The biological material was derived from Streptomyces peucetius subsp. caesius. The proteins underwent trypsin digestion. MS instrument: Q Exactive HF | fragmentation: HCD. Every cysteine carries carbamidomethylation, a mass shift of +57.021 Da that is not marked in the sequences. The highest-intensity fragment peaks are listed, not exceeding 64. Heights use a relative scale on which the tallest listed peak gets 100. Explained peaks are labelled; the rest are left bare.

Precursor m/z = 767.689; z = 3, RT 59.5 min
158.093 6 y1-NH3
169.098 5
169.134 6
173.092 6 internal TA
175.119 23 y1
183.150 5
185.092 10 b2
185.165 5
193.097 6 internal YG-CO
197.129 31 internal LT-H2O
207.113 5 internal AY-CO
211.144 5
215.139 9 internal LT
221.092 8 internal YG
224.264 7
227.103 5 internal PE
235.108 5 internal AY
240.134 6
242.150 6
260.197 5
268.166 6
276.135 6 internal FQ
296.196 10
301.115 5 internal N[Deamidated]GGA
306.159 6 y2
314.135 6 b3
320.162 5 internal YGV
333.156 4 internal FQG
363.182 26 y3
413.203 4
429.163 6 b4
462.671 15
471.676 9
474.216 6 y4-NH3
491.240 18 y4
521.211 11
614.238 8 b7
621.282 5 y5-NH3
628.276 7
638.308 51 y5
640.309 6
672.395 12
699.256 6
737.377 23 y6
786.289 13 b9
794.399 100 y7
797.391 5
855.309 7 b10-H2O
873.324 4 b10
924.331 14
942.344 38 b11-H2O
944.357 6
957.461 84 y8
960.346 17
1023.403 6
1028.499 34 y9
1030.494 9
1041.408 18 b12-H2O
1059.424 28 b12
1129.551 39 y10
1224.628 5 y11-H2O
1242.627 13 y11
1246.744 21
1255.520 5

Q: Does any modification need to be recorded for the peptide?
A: Yes - deamidation on N4.

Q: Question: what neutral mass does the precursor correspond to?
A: By the relation M = (m/z − 1.00728) × 3, M is 2300.045 Da.

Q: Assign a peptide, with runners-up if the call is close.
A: SPEN[Deamidated]GGAGDSSVLTAYGVFQGMR
Confidence: 98%

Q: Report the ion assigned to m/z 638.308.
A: Ion y5 is the peak at m/z 638.308: the last 5 residues (FQGMR), charge 1+.

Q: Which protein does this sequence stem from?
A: Valine dehydrogenase (OGH68_17450, A0ABY6IAU2), residues 148 to 170.

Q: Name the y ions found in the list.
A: y1, y2, y3, y4, y5, y6, y7, y8, y9, y10 and y11.